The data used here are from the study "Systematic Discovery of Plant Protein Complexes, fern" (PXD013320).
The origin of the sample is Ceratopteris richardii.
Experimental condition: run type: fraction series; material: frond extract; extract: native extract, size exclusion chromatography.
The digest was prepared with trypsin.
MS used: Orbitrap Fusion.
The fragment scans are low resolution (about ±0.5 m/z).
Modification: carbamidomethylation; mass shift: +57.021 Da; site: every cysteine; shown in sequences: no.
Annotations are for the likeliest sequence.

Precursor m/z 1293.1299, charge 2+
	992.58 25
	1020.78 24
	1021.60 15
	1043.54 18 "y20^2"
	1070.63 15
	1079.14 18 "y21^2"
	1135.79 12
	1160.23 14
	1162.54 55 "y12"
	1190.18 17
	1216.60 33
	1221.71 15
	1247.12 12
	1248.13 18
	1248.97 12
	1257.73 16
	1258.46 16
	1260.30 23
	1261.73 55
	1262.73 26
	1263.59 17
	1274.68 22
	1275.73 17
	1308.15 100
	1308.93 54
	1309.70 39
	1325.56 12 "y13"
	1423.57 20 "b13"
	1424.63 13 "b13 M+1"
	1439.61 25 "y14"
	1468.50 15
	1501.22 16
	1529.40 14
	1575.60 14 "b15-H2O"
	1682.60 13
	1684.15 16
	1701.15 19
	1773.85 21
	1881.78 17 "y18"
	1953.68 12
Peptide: SVEIAGFAENQNYGLGTNSLTSGQK
How sure: 90%
Runners-up: none close
Modifications: none; Formula: C110H173N31O41; Mass error: +1.8 ppm; Matched intensity: 21%; Bond coverage: 6 of 24; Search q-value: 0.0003; Neutral mass: 2584.245 Da; Residues whose order the peaks leave open: S1-I4, G6-F7, A8-Q11, G14-K25